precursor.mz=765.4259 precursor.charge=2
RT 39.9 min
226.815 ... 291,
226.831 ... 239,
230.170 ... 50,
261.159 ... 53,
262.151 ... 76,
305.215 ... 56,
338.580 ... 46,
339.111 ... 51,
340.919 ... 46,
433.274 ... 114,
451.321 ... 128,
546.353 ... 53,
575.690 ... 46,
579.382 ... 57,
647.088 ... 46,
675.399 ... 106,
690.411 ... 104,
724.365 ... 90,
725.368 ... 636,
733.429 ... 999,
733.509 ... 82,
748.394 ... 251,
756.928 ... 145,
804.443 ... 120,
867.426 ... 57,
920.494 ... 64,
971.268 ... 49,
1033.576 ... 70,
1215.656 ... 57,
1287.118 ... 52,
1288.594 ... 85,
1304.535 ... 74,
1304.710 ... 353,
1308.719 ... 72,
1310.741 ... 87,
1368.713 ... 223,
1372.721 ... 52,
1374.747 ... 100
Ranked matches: {"(tmtpro)-QIEEM(ox)QK(tmtpro)": 0.90}
Modifications: a TMTpro tag on the N-terminus, oxidation on M5 and a TMTpro tag on K7
Elemental formula: C53[13C]14H114N12[15N]4O21S
Theoretical neutral mass: 1528.8416 Da
Error: -2.9 ppm
Matched intensity: 31%
Bond coverage: 6 of 6
From protein: Outer membrane protein beta-barrel domain-containing protein (Bd3226, Q6MID6)
Protein positions: 83-89
Protein's organism: Bdellovibrio bacteriovorus
Precursor neutral mass: 1528.837 Da
Assigned peaks: whole tag (305.215); b1+ (433.274); y1+ (451.321); b2+ (546.353); y2+ (579.382); b3+ (675.399); parent-CH4SO++ (733.429); b4+ (804.443)

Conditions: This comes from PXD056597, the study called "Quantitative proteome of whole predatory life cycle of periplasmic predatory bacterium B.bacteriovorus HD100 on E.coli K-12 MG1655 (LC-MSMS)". The biological source of the sample is Bdellovibrio bacteriovorus HD100. Conditions of this sample: strain: HD100 and K-12 MG1655; material: cell pellet; genotype: wild type; medium: Ca/HEPES buffer. Cleaved with trypsin. The spectra were recorded on Orbitrap Fusion Lumos.